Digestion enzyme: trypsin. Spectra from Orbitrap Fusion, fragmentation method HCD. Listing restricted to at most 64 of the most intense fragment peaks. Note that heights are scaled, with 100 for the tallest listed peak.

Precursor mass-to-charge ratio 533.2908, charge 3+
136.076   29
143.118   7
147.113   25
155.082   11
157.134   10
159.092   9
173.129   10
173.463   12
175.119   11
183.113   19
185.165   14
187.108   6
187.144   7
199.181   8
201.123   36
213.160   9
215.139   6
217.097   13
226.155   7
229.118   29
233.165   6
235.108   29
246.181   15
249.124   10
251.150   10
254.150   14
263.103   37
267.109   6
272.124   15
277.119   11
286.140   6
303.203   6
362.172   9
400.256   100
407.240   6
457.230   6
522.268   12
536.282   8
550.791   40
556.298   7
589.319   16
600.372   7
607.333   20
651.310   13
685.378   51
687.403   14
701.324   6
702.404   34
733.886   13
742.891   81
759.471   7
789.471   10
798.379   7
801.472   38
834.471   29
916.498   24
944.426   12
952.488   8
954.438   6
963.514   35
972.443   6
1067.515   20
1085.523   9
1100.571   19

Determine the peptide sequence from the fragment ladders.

For the precursor at m/z 533.2908 in charge state 3+, the neutral mass is 1596.851 Da.

Starting from water plus a proton (19.018), the y series reads from the C-terminus:
y1 147.113: +128.095 = K
y2 246.181: +99.068 = V
y3 303.203: +57.022 = G
y4 400.256: +97.053 = P
y6 600.372: +200.116 = a gap (could be L/I + S, or T + V, in either order)
y7 687.403: +87.031 = S
y8 834.471: +147.068 = F
y9 963.514: +129.043 = E
y10 1100.571: +137.057 = H
From the last y ion up to MH+: 497.29 = an open gap

Start at 1.007 (a proton) and follow the b series from the N-terminus:
b2 229.118: +228.111 = a gap (could be D + L/I, or E + V, or M + P, in either order)
b3 286.140: +57.022 = G
b 1085.523: +799.383 = an open gap

Joining the ladders at b 286.140 and y 1100.571: 212.15 = a gap (could be L/I + V, in either order)
Joining the ladders at b 1085.523 and y 600.372: 87.03 = S
Joining the ladders at b 1085.523 and y 400.256: 113.09 = L/I

Combined: [gap 228.111]G[gap 212.15]HEFSSLPGVK. These steps give only the mass of each gap. Leu and Ile weigh the same, so both are written L.

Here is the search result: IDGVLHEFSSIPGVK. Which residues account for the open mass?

ID weighs 228.111, for the gap of 228.111.
VL weighs 212.152, for the gap of 212.15.
The whole peptide comes to 1596.851 Da, against 1596.851 measured.

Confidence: confident
Assigned peaks:
147.113: y1
155.082: internal-PG
185.165: internal-VL-CO
201.123: a2
213.160: internal-VL
217.097: internal-FS-H2O
229.118: b2
235.108: internal-FS
246.181: y2
249.124: internal-EF-CO
251.150: internal-LH
254.150: internal-PGV
267.109: internal-HE
272.124: internal-DGV
277.119: internal-EF
286.140: b3
303.203: y3
400.256: y4
407.240: internal-GVLH
550.791: y10^2+
600.372: y6
607.333: y11^2+
685.378: y13^2+
687.403: y7
733.886: y14-H2O^2+
742.891: y14^2+
834.471: y8
963.514: y9
1067.515: b10-H2O
1085.523: b10
1100.571: y10